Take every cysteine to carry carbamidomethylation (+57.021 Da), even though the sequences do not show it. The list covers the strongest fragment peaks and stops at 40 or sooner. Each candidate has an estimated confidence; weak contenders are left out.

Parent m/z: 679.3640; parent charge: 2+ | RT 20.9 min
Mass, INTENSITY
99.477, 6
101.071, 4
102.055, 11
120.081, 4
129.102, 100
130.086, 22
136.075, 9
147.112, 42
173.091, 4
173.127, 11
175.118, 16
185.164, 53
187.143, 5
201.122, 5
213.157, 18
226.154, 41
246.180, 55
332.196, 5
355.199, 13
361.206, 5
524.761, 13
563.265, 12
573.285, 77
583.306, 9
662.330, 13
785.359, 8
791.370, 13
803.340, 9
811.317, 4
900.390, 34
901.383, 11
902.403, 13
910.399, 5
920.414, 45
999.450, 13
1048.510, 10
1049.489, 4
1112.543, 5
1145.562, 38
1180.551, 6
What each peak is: 147.112 y1; 246.180 y2; 361.206 y3; 563.265 y5; 662.330 y6; 791.370 y7; 920.414 y8; 1048.510 y9; 524.761 y9++; 1145.562 y10; 573.285 y10++; 213.157 b2; 1112.543 b10; 129.102 y1-H2O; 130.086 y1-NH3; 902.403 y8-H2O; 185.164 a2; 226.154 internal PK; 355.199 internal PKE; 583.306 internal PKEEV; 102.055 E immonium
Interpretation: VLPKEEVSDDVK
ID confidence: confident
Modifications: none; Formula: C59H100N14O22; Calculated monoisotopic mass: 1356.7137 Da; Precursor mass error: -0.2 ppm; Intensity explained: 79%; Bond coverage: 9 of 11; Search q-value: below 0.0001; From protein: Uncharacterized protein (PTTT1_LOCUS9472, A0A8J9TG14); Neutral mass: 1356.713 Da

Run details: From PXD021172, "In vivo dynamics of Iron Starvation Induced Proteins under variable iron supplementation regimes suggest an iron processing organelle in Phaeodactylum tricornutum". The sample derives from Phaeodactylum tricornutum. Protease used: trypsin. The instrument was Q Exactive Plus.